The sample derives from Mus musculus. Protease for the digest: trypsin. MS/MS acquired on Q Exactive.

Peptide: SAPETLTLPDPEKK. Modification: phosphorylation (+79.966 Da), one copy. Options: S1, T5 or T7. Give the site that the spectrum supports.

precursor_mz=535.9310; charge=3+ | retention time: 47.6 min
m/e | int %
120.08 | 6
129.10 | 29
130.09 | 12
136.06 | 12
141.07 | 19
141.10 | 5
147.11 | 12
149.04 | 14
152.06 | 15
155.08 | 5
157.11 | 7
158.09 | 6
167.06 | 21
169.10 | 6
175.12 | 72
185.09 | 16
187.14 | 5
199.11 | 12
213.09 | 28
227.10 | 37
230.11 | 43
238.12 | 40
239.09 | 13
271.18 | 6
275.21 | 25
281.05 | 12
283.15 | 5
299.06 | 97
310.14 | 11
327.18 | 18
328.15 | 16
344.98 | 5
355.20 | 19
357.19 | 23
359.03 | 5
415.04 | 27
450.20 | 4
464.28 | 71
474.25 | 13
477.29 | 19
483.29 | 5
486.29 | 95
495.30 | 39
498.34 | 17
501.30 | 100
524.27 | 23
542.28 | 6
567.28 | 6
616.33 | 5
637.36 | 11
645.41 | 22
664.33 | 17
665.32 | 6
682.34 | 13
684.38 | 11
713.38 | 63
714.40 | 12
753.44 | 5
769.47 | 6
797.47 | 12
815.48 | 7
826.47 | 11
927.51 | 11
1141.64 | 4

Localized to S1: S(+79.97)APETLTLPDPEKK. When tested against y12++ at 684.38 and y10 at 1141.64, the placement at S1 holds and the placement at T5 does not. The ions y12++ at 684.38, y8 at 927.51 and y10 at 1141.64 fit S1 and not T7.

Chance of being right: 0.99
What each peak is:
147.11: y1
275.21: y2
501.30: y4
616.33: y5
713.38: y6
357.19: y6++
826.47: y7
927.51: y8
1141.64: y10
684.38: y12++
129.10: y1-H2O
130.09: y1-NH3
483.29: y4-H2O
141.07: b2-H3PO4
238.12: b3-H3PO4
682.34: b7-H3PO4
310.14: PDP internal
328.15: PET internal
355.20: PEK internal
542.28: PETLT internal
567.28: PDPEK internal